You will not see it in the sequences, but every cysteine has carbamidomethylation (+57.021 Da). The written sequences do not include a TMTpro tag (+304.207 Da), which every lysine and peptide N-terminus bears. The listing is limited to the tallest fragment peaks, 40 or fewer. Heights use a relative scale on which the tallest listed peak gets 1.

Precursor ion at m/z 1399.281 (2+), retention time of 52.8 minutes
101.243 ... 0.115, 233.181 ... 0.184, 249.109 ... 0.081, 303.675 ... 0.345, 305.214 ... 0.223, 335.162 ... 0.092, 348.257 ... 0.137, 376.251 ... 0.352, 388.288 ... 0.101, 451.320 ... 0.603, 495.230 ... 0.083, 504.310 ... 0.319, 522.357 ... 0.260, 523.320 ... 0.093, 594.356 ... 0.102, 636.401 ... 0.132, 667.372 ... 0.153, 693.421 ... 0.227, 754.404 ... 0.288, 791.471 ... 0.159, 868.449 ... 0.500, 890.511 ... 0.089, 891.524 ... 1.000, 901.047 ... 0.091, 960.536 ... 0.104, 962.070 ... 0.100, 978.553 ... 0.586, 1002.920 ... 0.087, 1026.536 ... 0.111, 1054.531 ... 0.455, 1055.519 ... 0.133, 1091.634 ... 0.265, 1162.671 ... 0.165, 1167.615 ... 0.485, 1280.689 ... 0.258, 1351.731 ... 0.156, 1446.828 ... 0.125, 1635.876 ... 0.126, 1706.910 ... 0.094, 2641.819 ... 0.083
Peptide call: AQYSNWLLAGNLALSPTGNAK
Match probability: 0.99
PTMs: only the fixed ones
Chemical formula: C114[13C]14H203N29[15N]4O36
Calculated mass: 2796.5420 Da
Intensity explained: 79%
Protein: Pogo transposable element with KRAB domain (POGK, Q9P215)
Taxon: Homo sapiens
Assigned peaks:
101.243 ... 0.115 (none), 233.181 ... 0.184 (none), 249.109 ... 0.081 (none), 303.675 ... 0.345 (none), 305.214 ... 0.223 (whole tag), 335.162 ... 0.092 (none), 348.257 ... 0.137 (a1), 376.251 ... 0.352 (b1), 388.288 ... 0.101 (none), 451.320 ... 0.603 (y1), 495.230 ... 0.083 (none), 504.310 ... 0.319 (b2), 522.357 ... 0.260 (y2), 523.320 ... 0.093 (none), 594.356 ... 0.102 (none), 636.401 ... 0.132 (y3), 667.372 ... 0.153 (b3), 693.421 ... 0.227 (y4), 754.404 ... 0.288 (b4), 791.471 ... 0.159 (none), 868.449 ... 0.500 (b5), 890.511 ... 0.089 (none), 891.524 ... 1.000 (y6), 901.047 ... 0.091 (none), 960.536 ... 0.104 (y7-H2O), 962.070 ... 0.100 (none), 978.553 ... 0.586 (y7), 1002.920 ... 0.087 (none), 1026.536 ... 0.111 (a6), 1054.531 ... 0.455 (b6), 1055.519 ... 0.133 (none), 1091.634 ... 0.265 (y8), 1162.671 ... 0.165 (y9), 1167.615 ... 0.485 (b7), 1280.689 ... 0.258 (b8), 1351.731 ... 0.156 (b9), 1446.828 ... 0.125 (y12), 1635.876 ... 0.126 (b12), 1706.910 ... 0.094 (b13), 2641.819 ... 0.083 (none)

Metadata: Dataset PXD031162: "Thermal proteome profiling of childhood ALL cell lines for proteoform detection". The sample derives from Homo sapiens. The digest was prepared with trypsin. MS2 spectra: HCD, acquired on Q Exactive HF.